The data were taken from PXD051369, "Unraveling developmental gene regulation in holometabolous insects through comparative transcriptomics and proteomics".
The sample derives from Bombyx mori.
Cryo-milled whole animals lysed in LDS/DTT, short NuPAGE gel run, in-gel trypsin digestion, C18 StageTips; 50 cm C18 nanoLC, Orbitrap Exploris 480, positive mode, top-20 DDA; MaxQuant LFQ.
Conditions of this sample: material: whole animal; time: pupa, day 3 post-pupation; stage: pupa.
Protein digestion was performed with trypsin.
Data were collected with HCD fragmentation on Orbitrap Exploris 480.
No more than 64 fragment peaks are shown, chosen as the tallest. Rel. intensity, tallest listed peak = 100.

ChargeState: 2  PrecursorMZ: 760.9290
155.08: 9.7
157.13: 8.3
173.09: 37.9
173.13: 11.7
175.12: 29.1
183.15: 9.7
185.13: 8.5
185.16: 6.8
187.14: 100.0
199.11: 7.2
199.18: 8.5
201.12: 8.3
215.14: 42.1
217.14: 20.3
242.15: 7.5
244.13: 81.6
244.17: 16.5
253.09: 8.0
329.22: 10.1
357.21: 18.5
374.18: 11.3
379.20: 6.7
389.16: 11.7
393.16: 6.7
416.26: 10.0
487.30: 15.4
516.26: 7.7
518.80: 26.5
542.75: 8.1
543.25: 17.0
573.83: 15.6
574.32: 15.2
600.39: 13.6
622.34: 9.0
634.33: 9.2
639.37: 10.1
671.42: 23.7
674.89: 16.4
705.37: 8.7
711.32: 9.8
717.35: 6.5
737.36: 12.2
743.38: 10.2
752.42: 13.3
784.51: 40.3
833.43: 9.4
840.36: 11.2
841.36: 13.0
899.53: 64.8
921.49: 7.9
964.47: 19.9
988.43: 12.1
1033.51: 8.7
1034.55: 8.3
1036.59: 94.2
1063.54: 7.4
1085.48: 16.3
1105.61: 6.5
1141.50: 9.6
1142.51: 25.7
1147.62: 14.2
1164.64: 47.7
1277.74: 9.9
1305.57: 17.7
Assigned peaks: 175.12 (y1 +R), 416.26 (y3 +LQ), 487.30 (y4 +A), 600.39 (y5 +L), 671.42 (y6 +A), 784.51 (y7 +L), 899.53 (y8 +D), 1036.59 (y9 +H), 518.80 (y9++), 1164.64 (y10 +Q), 1277.74 (y11 +L), 639.37 (y11++), 674.89 (y12++ +A), 173.09 (b2 +TA), 244.13 (b3 +A), 357.21 (b4 +L), 622.34 (b6 +QH), 737.36 (b7 +D), 921.49 (b9 +LA), 1105.61 (b11 +LA), 1147.62 (y10-NH3), 573.83 (y10-H2O++), 574.32 (y10-NH3++), 155.08 (b2-H2O), 329.22 (a4), 752.42 (p-NH3++), 157.13 (internal AL-CO), 185.13 (internal AL), 242.15 (internal LQ), 253.09 (internal HD)
First choice: TAALQHDLALALQR (99%)
Formula: C66H113N21O20
Bonds covered: 11 of 13
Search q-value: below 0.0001
Protein's organism: Bombyx mori
Observed mass: 1519.843 Da
Order not shown by the fragments: T1-A2, L12-Q13
Probable co-eluting peptide: TLYGPFEC[Carbamidomethyl]TATMK/2 at m/z 759.85, with 215.14 (b2), 379.20 (y3), 711.32 (y6), 840.36 (y7), 1141.50 (y10)